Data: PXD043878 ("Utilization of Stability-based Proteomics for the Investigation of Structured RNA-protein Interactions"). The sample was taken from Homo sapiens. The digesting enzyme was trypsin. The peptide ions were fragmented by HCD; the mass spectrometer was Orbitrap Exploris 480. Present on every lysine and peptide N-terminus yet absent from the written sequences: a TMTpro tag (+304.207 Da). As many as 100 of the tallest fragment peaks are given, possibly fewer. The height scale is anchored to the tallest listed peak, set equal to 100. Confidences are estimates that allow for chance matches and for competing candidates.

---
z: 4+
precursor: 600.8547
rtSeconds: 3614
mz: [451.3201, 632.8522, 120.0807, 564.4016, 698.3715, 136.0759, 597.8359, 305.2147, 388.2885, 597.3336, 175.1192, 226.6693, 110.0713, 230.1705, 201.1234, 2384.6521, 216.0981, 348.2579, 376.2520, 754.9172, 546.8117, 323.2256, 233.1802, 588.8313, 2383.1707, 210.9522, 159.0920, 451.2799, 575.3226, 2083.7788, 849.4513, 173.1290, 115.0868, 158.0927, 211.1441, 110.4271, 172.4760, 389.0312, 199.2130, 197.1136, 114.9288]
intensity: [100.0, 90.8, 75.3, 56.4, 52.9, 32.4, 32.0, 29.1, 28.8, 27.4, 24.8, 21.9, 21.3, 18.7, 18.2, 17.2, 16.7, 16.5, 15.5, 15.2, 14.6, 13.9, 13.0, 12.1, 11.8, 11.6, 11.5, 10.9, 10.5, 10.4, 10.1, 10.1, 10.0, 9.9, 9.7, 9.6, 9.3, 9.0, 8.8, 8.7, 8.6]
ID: QARPTYATAMLQSLLK
ID confidence: 90%
Alternatives: -
Modifications: only the fixed ones | Calculated mass: 2399.3856 Da | Observed mass: 2399.390 Da
Marked peaks: {"y1": 451.3201, "y2": 564.4016, "b7(2+)": 546.8117, "b8(2+)": 597.3336, "b9(2+)": 632.8522, "b10(2+)": 698.3715, "b11(2+)": 754.9172, "int SL-CO": 173.1290, "int SL": 201.1234, "int QS": 216.0981, "immonium Y": 136.0759, "whole tag": 305.2147, "b8(2+) iso1": 597.8359}